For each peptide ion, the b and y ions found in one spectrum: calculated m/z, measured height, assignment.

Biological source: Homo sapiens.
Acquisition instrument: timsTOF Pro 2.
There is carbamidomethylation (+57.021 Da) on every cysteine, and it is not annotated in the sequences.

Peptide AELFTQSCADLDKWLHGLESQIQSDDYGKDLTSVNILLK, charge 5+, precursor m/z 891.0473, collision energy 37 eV
260.20:455 "y2";
314.17:1000 "b3";
461.24:742 "b4";
486.36:939 "y4";
562.29:265 "b5";
600.41:523 "y5";
650.90:849 "y12²⁺";
690.35:553 "b6";
699.48:258 "y6";
732.43:545 "y13²⁺";
786.51:182 "y7";
847.45:606 "y15²⁺";
887.56:932 "y8";
889.92:841 "b15²⁺";
890.97:955 "y16²⁺";
955.00:439 "y17²⁺";
958.45:394 "b16²⁺";
1000.64:295 "y9";
1011.54:591 "y18²⁺";
1119.09:561 "y20²⁺";
1183.61:318 "y21²⁺";
1215.57:538 "b21²⁺";
1272.12:424 "b22²⁺";
1300.78:523 "y12"

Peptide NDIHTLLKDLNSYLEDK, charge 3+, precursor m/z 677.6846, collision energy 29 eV
262.14:667 "y2";
391.18:722 "y3";
581.27:465 "b5";
582.32:1000 "b10²⁺";
612.81:479 "y10²⁺";
682.86:861 "b12²⁺";
725.89:757 "y12²⁺";
754.36:243 "y6";
776.42:250 "y13²⁺";
807.44:396 "b7";
844.95:792 "y14²⁺";
868.40:340 "y7";
942.97:479 "b16²⁺";
1096.52:319 "y9"

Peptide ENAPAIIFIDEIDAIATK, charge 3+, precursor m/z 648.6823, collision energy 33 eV
244.09:299 "b2";
319.20:339 "y3";
430.74:121 "y8²⁺";
432.28:263 "y4";
483.22:212 "b5";
503.32:206 "y5";
596.30:571 "b6";
618.33:285 "y11²⁺";
618.35:311 "y6";
709.39:774 "b7";
731.41:305 "y13²⁺";
731.43:599 "y7";
856.46:271 "b8";
860.47:266 "y8";
969.54:113 "b9";
975.50:1000 "y9";
1084.57:147 "b10";
1088.58:607 "y10";
1235.65:234 "y11";
1348.74:291 "y12"

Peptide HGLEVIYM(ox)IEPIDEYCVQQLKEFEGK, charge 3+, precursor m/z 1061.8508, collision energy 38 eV
489.77:87 "y8²⁺";
683.35:1000 "y11²⁺";
737.38:825 "y6";
959.47:796 "b8";
1186.56:476 "y19²⁺";
1268.09:980 "y20²⁺";
1411.73:505 "b12"

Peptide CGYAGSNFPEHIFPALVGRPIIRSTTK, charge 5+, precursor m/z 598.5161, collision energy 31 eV
218.06:668 "b2";
381.12:604 "b3";
452.16:396 "b4";
564.85:594 "y10²⁺";
592.34:909 "y5";
614.38:642 "y11²⁺";
670.92:642 "y12²⁺";
706.44:1000 "y13²⁺";
710.26:455 "b7";
740.82:481 "b13²⁺";
754.97:679 "y14²⁺";
828.50:535 "y15²⁺";
857.32:273 "b8";
885.04:551 "y16²⁺";
915.56:690 "y8";
953.57:358 "y17²⁺";
1018.09:134 "y18²⁺";
1066.62:385 "y19²⁺";
1083.42:438 "b10"

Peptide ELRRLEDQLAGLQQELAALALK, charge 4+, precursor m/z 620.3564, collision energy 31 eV
260.20:485 "y2";
331.23:268 "y3";
444.32:489 "y4";
515.36:390 "y5";
586.39:948 "y6";
612.84:619 "b10²⁺";
641.35:965 "b11²⁺";
697.89:1000 "b12²⁺";
699.48:398 "y7";
761.92:693 "b13²⁺";
797.46:433 "b6";
825.95:394 "b14²⁺";
828.52:277 "y8";
890.47:377 "b15²⁺";
956.58:394 "y9"

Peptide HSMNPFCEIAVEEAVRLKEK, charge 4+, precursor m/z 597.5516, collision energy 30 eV
284.12:556 "b5²⁺";
356.14:502 "b3";
437.67:367 "b7²⁺";
470.18:582 "b4";
551.32:73 "y9²⁺";
600.85:523 "y10²⁺";
636.37:1000 "y11²⁺";
673.44:211 "y5";
692.91:549 "y12²⁺";
714.30:265 "b6";
757.43:429 "y13²⁺";
772.50:265 "y6";
837.45:353 "y14²⁺";
874.33:164 "b7";
910.98:473 "y15²⁺";
972.58:284 "y8";
1003.38:153 "b8";
1101.63:196 "y9";
1116.46:313 "b9";
1187.50:196 "b10";
1271.73:178 "y11"

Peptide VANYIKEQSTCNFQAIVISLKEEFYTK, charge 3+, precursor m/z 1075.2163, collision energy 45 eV
818.44:353 "b7";
842.39:624 "b14²⁺";
877.91:953 "b15²⁺";
946.50:1000 "b8";
1040.53:406 "b18²⁺";
1057.56:235 "y8";
1096.06:670 "y18²⁺";
1140.59:894 "b20²⁺";
1144.59:282 "y9";
1203.60:894 "y20²⁺";
1257.67:318 "y10";
1540.86:329 "y13"